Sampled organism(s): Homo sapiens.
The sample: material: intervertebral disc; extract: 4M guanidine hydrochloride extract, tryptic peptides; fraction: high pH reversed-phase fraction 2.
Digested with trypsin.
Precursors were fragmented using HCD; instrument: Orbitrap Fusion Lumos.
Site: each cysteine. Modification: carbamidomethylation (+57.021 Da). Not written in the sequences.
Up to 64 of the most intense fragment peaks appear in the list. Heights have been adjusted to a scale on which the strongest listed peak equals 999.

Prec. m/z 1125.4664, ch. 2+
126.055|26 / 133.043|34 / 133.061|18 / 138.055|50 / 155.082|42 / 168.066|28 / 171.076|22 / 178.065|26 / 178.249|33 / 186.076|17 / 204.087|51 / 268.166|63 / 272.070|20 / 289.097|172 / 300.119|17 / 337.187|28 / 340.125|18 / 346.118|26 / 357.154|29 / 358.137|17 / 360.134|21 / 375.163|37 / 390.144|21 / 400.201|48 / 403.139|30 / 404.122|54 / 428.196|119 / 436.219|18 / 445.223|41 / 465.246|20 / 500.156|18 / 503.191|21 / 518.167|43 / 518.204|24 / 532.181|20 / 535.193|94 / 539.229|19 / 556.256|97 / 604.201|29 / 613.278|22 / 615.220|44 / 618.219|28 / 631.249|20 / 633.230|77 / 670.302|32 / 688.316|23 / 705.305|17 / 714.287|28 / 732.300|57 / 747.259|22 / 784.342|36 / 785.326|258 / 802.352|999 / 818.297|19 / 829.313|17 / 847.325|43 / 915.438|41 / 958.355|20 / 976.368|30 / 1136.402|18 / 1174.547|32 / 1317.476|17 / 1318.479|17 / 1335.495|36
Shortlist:
1. TGACQDVDECQAIPGLCQGGN: high
Monoisotopic mass: 2248.9147 Da
Precursor error: +1.6 ppm
Matched intensity: 79%
Bonds covered: 13 of 20
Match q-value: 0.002
Precursor neutral mass: 2248.918 Da
Termini: one end was not made by the enzyme
Order taken from the database: T1-C4, Q11-A12, G15-L16, Q18-G20
Annotation: 133.043: C(cam) immonium; 133.061: y(1); 155.082: PG internal; 268.166: IPG internal; 289.097: CQ internal; 346.118: CQG internal; 357.154: y(4)-18; 358.137: y(4)-17; 360.134: ACQ internal; 375.163: y(4); 390.144: b(4); 403.139: CQGG internal; 404.122: CQD internal; 428.196: PGLC internal; 503.191: CQDV internal; 518.167: y(5)-17; 518.204: b(5); 535.193: y(5); 556.256: PGLCQ internal; 613.278: PGLCQG internal; 615.220: b(6)-18; 631.249: y(6)-17; 633.230: b(6); 705.305: y(7); 714.287: b(7)-18; 732.300: b(7); 785.326: y(8)-17; 802.352: y(8); 829.313: b(8)-18; 847.325: b(8); 915.438: y(9); 958.355: b(9)-18; 976.368: b(9); 1136.402: b(10); 1317.476: b(12)-18; 1318.479: b(12)-17; 1335.495: b(12)